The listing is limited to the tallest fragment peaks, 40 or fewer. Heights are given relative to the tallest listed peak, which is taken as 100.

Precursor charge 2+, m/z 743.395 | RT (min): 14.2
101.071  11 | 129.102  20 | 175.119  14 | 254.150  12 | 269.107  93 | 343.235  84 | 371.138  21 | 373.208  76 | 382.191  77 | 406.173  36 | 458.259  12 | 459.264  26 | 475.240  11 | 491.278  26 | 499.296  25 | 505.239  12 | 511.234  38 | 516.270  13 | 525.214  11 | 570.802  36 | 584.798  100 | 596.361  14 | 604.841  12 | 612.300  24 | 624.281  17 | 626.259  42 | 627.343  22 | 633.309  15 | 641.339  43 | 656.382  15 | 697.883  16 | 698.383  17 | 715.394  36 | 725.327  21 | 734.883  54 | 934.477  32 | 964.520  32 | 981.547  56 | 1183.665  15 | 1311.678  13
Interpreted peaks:
175.119 y1
656.382 y5
981.547 y8
491.278 y8(2+)
604.841 y10(2+)
406.173 b3
505.239 b4
1311.678 b11
964.520 y8-17
734.883 precursor-17(2+)
101.071 imm(Q)
Sequences that fit:
- NYQVPVEVRPER - 80%
Measured neutral mass: 1484.775 Da

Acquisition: Label-free proteomics of sulfate-reducing bacteria grown on different alcohols as electron donors, with lactate as a non-alcohol control, to identify the alcohol dehydrogenases and aldehyde oxidoreductases used. Desulfofundulus kuznetsovii TPOSR was grown on methanol, ethanol, propanediols, butanol, pentanol and heptanol, with and without cobalt and vitamin B12. Desulfofundulus australicum and Solidesulfovibrio carbinolicus were grown on methanol, ethanol and lactate, in biological triplicates. Sample conditions: organism: Desulfofundulus kuznetsovii; strain: TPOSR; material: cells; genotype: wild type; treatment: electron donor: lactate (control); dose: 20 mM; time: mid-exponential phase; setting: 55 °C. The digestion used trypsin. How were the spectra acquired? On Orbitrap Exploris 480, using HCD.